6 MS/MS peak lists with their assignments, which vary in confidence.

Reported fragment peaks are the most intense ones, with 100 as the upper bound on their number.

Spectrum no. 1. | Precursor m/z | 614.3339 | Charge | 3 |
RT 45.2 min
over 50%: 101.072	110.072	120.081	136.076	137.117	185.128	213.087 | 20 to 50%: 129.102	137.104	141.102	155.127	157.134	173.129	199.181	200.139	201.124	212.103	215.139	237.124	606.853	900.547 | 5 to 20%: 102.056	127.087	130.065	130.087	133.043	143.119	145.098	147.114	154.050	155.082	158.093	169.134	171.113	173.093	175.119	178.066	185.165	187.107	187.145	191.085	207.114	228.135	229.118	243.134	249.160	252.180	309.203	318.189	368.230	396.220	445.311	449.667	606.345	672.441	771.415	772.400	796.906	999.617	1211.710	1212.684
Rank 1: APNISM(ox)PDVDLNLK(+8)GPK(+8) (prob. 0.99)
Formula: C67[13C]12H133N17[15N]4O26S; Theoretical neutral mass: 1839.9735 Da; Mass error: +3.4 ppm; Intensity explained: 24%
Ions assigned: y1-H2O at 137.12; a2 at 141.10; y1 at 155.13; y2 at 252.18; y3 at 309.20; a4 at 368.23; b4 at 396.22; y4 at 445.31; y11++ at 606.35; y6 at 672.44; y14-NH3++ at 771.42; y8 at 900.55; y9 at 999.62; y11 at 1211.71

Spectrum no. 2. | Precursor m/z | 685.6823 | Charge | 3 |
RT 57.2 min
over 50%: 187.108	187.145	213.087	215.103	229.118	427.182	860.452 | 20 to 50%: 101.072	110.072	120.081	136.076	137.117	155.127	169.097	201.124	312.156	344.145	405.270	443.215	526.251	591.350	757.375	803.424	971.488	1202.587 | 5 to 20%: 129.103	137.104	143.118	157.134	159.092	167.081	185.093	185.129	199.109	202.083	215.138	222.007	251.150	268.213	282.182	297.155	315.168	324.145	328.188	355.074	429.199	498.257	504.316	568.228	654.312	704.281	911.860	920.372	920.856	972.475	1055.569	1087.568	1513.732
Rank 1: VDIDVPDVDVQGPDWHLK(+8) (prob. 0.99)
Formula: C86[13C]6H139N21[15N]2O30; Theoretical neutral mass: 2054.0200 Da; Mass error: +2.5 ppm; Intensity explained: 70%
Ions assigned: Imm-Q at 101.07; Imm-H at 110.07; y1-H2O at 137.12; y1 at 155.13; Imm-W at 159.09; PD-CO internal at 185.09; a2 at 187.11; DI-CO internal at 201.12; PD internal at 213.09; b2 at 215.10; DI internal at 229.12; HL internal at 251.15; y2 at 268.21; DVP internal at 312.16; WH internal at 324.15; b3 at 328.19; DID internal at 344.15; y3 at 405.27; DVPD internal at 427.18; DVDV internal at 429.20; b4 at 443.22; PDVDV internal at 526.25; y4 at 591.35; PDVDVQ internal at 654.31; y13++ at 757.38; y6 at 803.42; y7 at 860.45; y8-NH3 at 971.49; y9 at 1087.57; y13 at 1513.73

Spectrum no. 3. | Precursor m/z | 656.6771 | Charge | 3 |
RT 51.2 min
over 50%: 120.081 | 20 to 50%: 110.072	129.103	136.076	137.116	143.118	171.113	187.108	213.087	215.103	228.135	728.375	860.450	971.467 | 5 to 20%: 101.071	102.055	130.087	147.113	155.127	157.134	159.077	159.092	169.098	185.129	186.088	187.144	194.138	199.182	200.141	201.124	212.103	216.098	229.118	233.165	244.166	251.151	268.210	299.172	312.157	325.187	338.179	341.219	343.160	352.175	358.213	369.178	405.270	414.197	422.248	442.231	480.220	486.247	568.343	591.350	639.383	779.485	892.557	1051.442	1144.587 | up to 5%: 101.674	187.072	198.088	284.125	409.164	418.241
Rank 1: VDINAPDVGVQGPDWHLK(+8) (prob. 0.99)
Formula: C82[13C]6H134N22[15N]2O27; Theoretical neutral mass: 1966.9992 Da; Mass error: +5.2 ppm; Intensity explained: 36%
Ions assigned: Imm-Q at 101.07; Imm-H at 110.07; y1-H2O at 137.12; y1 at 155.13; Imm-W at 159.09; a2 at 187.11; b2 at 215.10; y2 at 268.21; APD internal at 284.13; INA internal at 299.17; PDV internal at 312.16; DIN internal at 343.16; PDVG internal at 369.18; y3 at 405.27; DINA internal at 414.20; b4 at 442.23; y8-NH3++ at 486.25; y4 at 591.35; y13++ at 728.38; y7 at 860.45; y8-NH3 at 971.47; y10 at 1144.59

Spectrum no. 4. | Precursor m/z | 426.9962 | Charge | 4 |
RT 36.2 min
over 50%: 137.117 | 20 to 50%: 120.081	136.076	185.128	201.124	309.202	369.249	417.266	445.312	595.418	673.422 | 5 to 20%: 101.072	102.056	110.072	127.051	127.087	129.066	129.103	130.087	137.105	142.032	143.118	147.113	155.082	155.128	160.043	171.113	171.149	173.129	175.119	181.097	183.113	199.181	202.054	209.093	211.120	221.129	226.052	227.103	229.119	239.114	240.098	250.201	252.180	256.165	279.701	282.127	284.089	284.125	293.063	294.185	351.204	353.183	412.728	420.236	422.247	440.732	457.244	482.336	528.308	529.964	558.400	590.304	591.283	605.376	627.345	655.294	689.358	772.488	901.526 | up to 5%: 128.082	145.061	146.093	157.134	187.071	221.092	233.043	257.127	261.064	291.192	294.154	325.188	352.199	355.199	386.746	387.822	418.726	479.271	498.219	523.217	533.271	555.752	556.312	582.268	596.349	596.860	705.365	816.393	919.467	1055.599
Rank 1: VEGDLK(+8)GPEVDIK(+8)GPK(+8) (prob. 0.50); VEGDLK(+8)GPEVDLK(+8)GPK(+8) (prob. 0.50)
Ions assigned, assuming the first: Imm-E at 102.06; y1-H2O at 137.12; y1 at 155.13; a2 at 201.12; b2 at 229.12; y2 at 252.18; y5++ at 279.70; GPE internal at 284.13; y3-H2O at 291.19; y3 at 309.20; y7++ at 386.75; K(+8)GPE internal at 420.24; GDLK(+8) internal at 422.25; y4 at 445.31; y10++ at 528.31; y5 at 558.40; y6 at 673.42; y7 at 772.49; y8 at 901.53; y10 at 1055.60

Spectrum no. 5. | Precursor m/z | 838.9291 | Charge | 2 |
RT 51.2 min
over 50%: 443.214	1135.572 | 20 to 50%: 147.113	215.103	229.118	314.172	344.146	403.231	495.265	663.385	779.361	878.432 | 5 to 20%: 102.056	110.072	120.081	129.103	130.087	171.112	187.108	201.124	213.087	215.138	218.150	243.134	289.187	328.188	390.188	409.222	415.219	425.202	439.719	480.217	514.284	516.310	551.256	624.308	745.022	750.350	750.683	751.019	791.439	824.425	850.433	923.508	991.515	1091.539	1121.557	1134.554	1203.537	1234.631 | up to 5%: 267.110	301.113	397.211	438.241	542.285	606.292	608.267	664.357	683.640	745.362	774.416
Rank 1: VDVEVPDVSLEGPEGK(+8) (prob. 0.99)
Formula: C66[13C]6H117N15[15N]2O28; Theoretical neutral mass: 1675.8396 Da; Mass error: +2.4 ppm; Intensity explained: 44%
Ions assigned: Imm-E at 102.06; a2 at 187.11; b2 at 215.10; b3 at 314.17; VEV internal at 328.19; DVE internal at 344.15; LEGP internal at 397.21; a4 at 415.22; b4-H2O at 425.20; y4 at 438.24; b4 at 443.21; y5 at 495.27; a5 at 514.28; b5 at 542.29; y6-H2O at 606.29; y6 at 624.31; y8 at 824.43; y11 at 1135.57; y12 at 1234.63

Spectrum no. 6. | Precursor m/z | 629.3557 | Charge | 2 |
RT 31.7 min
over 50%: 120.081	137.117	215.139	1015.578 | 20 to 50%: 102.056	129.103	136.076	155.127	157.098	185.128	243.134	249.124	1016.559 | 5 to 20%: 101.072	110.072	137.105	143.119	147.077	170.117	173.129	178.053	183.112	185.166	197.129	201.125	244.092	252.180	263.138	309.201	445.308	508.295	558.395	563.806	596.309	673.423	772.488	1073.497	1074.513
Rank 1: LEGGEVDLK(+8)GPK(+8) (prob. 0.99)
Formula: C42[13C]12H92N10[15N]4O19; Theoretical neutral mass: 1256.6947 Da; Mass error: +1.7 ppm; Intensity explained: 55%
Ions assigned: Imm-E at 102.06; y1-H2O at 137.12; y1 at 155.13; a2 at 215.14; b2 at 243.13; EGG internal at 244.09; y2 at 252.18; y3 at 309.20; y4 at 445.31; y10++ at 508.30; y5 at 558.40; y11-H2O++ at 563.81; y6 at 673.42; y7 at 772.49; y10 at 1015.58

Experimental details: Recorded for this sample: organism: Homo sapiens; hepatitis C virus; strain: Huh7.5; material: cell lysate streptavidin pull-down; extract: biotinylated proteins, streptavidin enrichment, in-gel trypsin digest. Cleaved with trypsin. Instrument and fragmentation method: Q Exactive, HCD.